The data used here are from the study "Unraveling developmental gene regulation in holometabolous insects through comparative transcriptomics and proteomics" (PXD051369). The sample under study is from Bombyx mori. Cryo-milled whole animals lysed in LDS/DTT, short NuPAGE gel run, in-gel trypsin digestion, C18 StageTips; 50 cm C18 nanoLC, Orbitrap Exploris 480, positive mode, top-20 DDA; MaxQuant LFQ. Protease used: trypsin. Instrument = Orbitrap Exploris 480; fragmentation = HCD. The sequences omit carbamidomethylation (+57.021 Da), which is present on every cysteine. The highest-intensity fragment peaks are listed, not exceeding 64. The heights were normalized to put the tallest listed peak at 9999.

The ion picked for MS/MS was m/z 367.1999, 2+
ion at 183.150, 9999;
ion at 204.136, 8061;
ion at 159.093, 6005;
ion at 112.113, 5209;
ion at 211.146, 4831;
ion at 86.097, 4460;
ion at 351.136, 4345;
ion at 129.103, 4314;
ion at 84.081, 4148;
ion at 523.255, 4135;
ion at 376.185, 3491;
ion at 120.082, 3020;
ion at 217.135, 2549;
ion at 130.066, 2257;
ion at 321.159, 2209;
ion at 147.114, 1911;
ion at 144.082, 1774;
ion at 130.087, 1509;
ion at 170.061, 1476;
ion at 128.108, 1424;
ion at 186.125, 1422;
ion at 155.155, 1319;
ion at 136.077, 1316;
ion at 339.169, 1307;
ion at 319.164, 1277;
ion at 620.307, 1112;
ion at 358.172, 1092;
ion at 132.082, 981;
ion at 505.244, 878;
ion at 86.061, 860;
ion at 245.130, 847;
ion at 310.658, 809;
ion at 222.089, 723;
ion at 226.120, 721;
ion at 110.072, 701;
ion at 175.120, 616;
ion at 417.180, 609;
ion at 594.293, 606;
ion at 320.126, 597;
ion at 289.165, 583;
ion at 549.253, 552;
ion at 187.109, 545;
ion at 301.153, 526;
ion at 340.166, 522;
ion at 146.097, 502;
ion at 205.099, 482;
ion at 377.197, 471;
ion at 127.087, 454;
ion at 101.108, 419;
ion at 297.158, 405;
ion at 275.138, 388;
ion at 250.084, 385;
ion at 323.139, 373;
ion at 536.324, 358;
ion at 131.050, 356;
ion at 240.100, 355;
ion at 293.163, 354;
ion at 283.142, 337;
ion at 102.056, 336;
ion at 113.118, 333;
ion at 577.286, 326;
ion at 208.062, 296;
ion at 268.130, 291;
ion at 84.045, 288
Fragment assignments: y1 (147.114); y2 (204.136); y3 (319.164); y4 (376.185); y5 (523.255); y6 (594.293); b2 (211.146); y1-H2O (129.103); y1-NH3 (130.087); y2-H2O (186.125); y2-NH3 (187.109); y3-H2O (301.153); y4-H2O (358.172); y5-H2O (505.244); a1 (112.113); a2 (183.150); internal FG (205.099); internal FGD (320.126); imm. K-NH3 (84.081); imm. L/I (86.097); imm. K (101.108); imm. F (120.082); a1 isotope (113.118)
Interpretation: [Delta:H(2)C(2)]-LAFGDGK [85%]
Theoretical neutral mass: 732.3806 Da; Precursor mass error: +6.3 ppm; Matched intensity: 60%; Backbone bonds with an ion: 6 of 6; Neutral mass: 732.385 Da; Order not shown by the fragments: none